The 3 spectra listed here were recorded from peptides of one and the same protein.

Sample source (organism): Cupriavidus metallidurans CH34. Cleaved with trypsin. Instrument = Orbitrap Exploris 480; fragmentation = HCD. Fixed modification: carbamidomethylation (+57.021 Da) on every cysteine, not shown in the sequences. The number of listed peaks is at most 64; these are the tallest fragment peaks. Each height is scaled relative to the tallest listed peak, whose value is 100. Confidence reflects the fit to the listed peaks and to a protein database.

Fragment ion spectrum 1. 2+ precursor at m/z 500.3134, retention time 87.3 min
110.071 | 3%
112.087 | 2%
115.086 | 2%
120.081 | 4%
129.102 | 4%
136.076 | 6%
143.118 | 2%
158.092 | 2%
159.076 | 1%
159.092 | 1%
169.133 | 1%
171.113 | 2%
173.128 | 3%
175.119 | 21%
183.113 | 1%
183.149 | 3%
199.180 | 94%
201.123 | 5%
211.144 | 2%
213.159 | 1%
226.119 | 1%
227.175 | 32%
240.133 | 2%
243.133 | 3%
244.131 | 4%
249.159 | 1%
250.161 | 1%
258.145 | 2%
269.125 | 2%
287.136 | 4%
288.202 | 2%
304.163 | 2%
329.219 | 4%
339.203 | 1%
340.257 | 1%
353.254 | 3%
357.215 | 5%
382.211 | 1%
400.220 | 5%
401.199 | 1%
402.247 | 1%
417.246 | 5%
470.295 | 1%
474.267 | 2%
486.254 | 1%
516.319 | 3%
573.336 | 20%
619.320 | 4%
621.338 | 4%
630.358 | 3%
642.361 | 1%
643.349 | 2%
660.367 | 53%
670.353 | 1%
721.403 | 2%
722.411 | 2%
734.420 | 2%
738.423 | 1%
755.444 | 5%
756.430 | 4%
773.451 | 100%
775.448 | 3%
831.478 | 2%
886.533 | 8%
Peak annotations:
- 175.119: y1 +R
- 304.163: y2 +E
- 417.246: y3 +L
- 516.319: y4 +V
- 573.336: y5 +G
- 660.367: y6 +S
- 773.451: y7 +L
- 886.533: y8 +I
- 227.175: b2 +LI
- 340.257: b3 +L
- 158.092: y1-NH3
- 287.136: y2-NH3
- 400.220: y3-NH3
- 642.361: y6-H2O
- 755.444: y7-H2O
- 756.430: y7-NH3
- 199.180: a2
- 173.128: int. LS-CO
- 183.113: int. LS-H2O
- 201.123: int. LS
- 213.159: int. VL
- 226.119: int. SGV-H2O
- 240.133: int. LSG-H2O
- 243.133: int. LE
- 244.131: int. SGV
- 258.145: int. LSG
- 357.215: int. LSGV
- 112.087: immonium R-NH3
Potential peptides:
1. LILSGVLER, 0.99

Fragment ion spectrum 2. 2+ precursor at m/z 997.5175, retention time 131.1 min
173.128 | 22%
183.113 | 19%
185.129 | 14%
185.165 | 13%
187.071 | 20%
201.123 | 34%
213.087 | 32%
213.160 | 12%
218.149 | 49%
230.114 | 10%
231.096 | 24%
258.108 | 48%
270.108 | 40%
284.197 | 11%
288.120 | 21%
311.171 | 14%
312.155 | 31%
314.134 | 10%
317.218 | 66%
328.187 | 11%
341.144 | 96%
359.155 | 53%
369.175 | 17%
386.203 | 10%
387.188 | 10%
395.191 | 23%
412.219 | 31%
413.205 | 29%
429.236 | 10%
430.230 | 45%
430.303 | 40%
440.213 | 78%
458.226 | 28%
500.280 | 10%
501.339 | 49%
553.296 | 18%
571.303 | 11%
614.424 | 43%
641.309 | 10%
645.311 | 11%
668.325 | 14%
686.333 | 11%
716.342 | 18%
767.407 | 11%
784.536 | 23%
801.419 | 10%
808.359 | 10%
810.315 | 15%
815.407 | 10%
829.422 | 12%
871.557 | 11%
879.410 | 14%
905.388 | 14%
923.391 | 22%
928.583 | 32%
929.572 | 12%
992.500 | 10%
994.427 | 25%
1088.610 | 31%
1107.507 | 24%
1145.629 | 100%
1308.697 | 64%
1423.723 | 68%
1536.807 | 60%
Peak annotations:
- 218.149: y2 +AK
- 317.218: y3 +V
- 430.303: y4 +I
- 501.339: y5 +A
- 614.424: y6 +L
- 784.536: y8 +GI
- 871.557: y9 +S
- 928.583: y10 +G
- 1088.610: y11 +C
- 1145.629: y12 +G
- 1308.697: y13 +Y
- 1423.723: y14 +D
- 1536.807: y15 +L
- 258.108: b3 +AGE
- 359.155: b4 +T
- 458.226: b5 +V
- 571.303: b6 +L
- 686.333: b7 +D
- 201.123: y2-NH3
- 341.144: b4-H2O
- 440.213: b5-H2O
- 553.296: b6-H2O
- 668.325: b7-H2O
- 230.114: a3
- 430.230: a5
- 185.129: int. LA
- 185.165: int. VL-CO
- 187.071: int. GE
- 213.087: int. ET-H2O
- 213.160: int. VL
- 231.096: int. ET
- 270.108: int. GET-H2O
- 284.197: int. GIL
- 288.120: int. GET
- 328.187: int. VLD
- 387.188: int. GETV
- 429.236: int. TVLD
Potential peptides:
1. AGETVLDYGCGSGILAIVAK, 0.99

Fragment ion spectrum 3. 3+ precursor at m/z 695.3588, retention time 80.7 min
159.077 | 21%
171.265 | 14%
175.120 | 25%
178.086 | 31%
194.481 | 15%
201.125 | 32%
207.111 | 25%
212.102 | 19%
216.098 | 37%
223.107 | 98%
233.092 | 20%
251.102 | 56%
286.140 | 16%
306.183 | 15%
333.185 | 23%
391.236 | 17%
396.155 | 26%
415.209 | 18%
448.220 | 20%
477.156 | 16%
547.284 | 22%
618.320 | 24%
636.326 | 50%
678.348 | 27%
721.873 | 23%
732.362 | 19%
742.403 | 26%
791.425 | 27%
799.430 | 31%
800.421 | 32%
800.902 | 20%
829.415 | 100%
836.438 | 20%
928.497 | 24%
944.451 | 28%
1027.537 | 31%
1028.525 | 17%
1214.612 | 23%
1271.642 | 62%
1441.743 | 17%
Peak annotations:
- 175.120: y1 +R
- 333.185: y3 +AS
- 448.220: y4 +D
- 547.284: y5 +V
- 618.320: y6 +A
- 732.362: y7 +N
- 829.415: y8 +P
- 415.209: y8++
- 944.451: y9 +D
- 1441.743: y14
- 742.403: b8
- 799.430: b9 +G
- 1027.537: b11 +ID
- 216.098: y4-NH3++
- 286.140: int. GID
Potential peptides:
1. KLGAGDTVGIDIDPNAVDASR, 0.99
Apparently also in the isolation window: YSYASAGIGGTQHLSAEMLK/3 at m/z 695.34, with b2 251.102, y3 391.236, y6 678.348, y8 928.497, y11 1214.612, y12 1271.642

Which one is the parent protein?
Ribosomal protein L11 methyltransferase (prmA, Q1LIT8).

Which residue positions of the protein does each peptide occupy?
AGETVLDYGCGSGILAIVAK (165-184), KLGAGDTVGIDIDPNAVDASR (185-205), LILSGVLER (257-265).

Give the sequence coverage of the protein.
50/304 residues (16%).